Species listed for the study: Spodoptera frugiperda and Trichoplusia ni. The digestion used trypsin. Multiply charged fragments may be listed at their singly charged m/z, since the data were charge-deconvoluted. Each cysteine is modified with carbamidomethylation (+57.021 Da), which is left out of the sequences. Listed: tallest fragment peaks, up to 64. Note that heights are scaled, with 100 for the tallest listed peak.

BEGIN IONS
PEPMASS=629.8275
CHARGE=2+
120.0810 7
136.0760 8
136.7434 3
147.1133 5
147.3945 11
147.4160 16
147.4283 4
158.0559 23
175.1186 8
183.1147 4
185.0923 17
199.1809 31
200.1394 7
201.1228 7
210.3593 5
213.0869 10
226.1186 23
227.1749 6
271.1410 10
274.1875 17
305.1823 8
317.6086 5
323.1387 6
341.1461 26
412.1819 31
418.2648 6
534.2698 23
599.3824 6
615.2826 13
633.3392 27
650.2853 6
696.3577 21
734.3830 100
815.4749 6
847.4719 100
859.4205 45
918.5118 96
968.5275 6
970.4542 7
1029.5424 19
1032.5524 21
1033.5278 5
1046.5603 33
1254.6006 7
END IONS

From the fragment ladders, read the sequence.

Converting the precursor at m/z 629.8275 (2+) to neutral mass gives 1257.640 Da.

Reading from the C-terminal end, the y series starts at water plus a proton (19.018):
y1 175.1186: +156.1008 = R
y2 274.1875: +99.0689 = V
y4 534.2698: +260.0823 = a gap that may be E + M (this step gives no order)
y5 633.3392: +99.0694 = V
y6 734.3830: +101.0438 = T
y7 847.4719: +113.0889 = L/I
y8 918.5118: +71.0399 = A
y9 1046.5603: +128.0485 = Q
Spacing between the final y ion and MH+: 212.09 = a gap that may be D + P (this step gives no order)

Here is the b series, read from the N-terminus and starting from a proton (1.007):
b2 213.0869: +212.0796 = a gap that may be D + P (this step gives no order)
b3 341.1461: +128.0592 = Q
b4 412.1819: +71.0358 = A

These steps get as far as [gap 212.0796]QALTV[gap 260.0823]VR, leaving the gaps open. Mass does not tell L from I, so L stands for either.

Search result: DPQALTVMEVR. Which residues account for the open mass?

212.0796 Da is DP, whose residues add up to 212.080.
260.0823 Da is ME, whose residues add up to 260.083.
Calculated mass 1257.639 Da; observed 1257.640 Da.

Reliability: 99%
Peak assignments: 847.4719 -> y(7) | 734.3830 -> y(6) | 918.5118 -> y(8) | 1046.5603 -> y(9) | 412.1819 -> b(4) | 633.3392 -> y(5) | 341.1461 -> b(3) | 226.1186 -> PQ internal | 534.2698 -> y(4) | 1029.5424 -> y(9)-NH3 | 185.0923 -> a(2) | 274.1875 -> y(2) | 213.0869 -> b(2) | 175.1186 -> y(1) | 201.1228 -> TV internal | 323.1387 -> b(3)-H2O | 183.1147 -> TV-H2O internal